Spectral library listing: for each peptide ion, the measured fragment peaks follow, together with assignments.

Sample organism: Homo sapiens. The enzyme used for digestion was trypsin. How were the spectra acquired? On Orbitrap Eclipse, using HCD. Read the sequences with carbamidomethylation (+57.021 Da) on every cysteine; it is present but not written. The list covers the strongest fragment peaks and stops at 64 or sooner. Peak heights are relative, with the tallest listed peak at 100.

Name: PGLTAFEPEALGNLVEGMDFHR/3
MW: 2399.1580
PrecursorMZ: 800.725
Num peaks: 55
120.081 13 immonium F
136.076 8
155.081 22 b2
172.071 9 int(GN)
175.119 13 y1
199.108 5 int(EP-CO)
227.103 7 int(EP)
229.021 30
237.124 5
268.166 19 b3
278.584 6
285.156 8 int(LGN)
298.140 15 int(PEA)
298.320 5
312.175 8 y2
351.202 7 b4-H2O
369.213 7 b4
381.672 6 y6 2+
440.250 8 b5
459.248 22 y3
487.636 5
507.254 5
552.268 7 y9 2+
574.265 11 y4
582.289 10 int(PEALGN)
587.316 9 b6
695.363 6
698.347 11 b7-H2O
705.316 11 y5
705.867 8
716.360 41 b7
762.335 58 y6
834.395 5 y15-NH3 2+
842.906 12 y15 2+
873.387 19
874.403 6
891.374 100 y7
892.390 18
942.463 13 b9
990.441 62 y8
1013.490 35 b10
1103.527 12 y9
1108.581 9 b11-H2O
1112.103 6
1126.580 8 b11
1183.590 9 b12
1217.574 12 y10
1257.575 7 y11-NH3
1274.599 37 y11
1297.627 25 b13
1298.659 7
1387.663 9 y12
1458.712 5 y13
1684.813 8 y15
1685.854 5
ID confidence: very strong, 99%

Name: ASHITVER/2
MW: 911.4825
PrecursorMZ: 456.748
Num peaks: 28
131.082 5 a2
138.066 4
151.395 3
158.562 3
159.077 3 b2
175.119 19 y1
197.103 4 int(SH-CO)
223.155 20 int(HI-CO)
225.098 15 int(SH)
229.027 7
251.150 12 int(HI)
260.115 8
269.123 4
278.125 14 b3-H2O
296.134 38 b3
338.180 4 int(SHI)
369.209 3
377.713 57 y6 2+
403.230 7 y3
412.224 6 y7-H2O 2+
421.231 15 y7 2+
424.221 4
439.226 4 int(SHIT)
447.749 6 prec-H2O 2+
504.277 100 y4
599.346 4 y5-H2O
617.360 97 y5
754.422 15 y6
ID confidence: very strong, 99%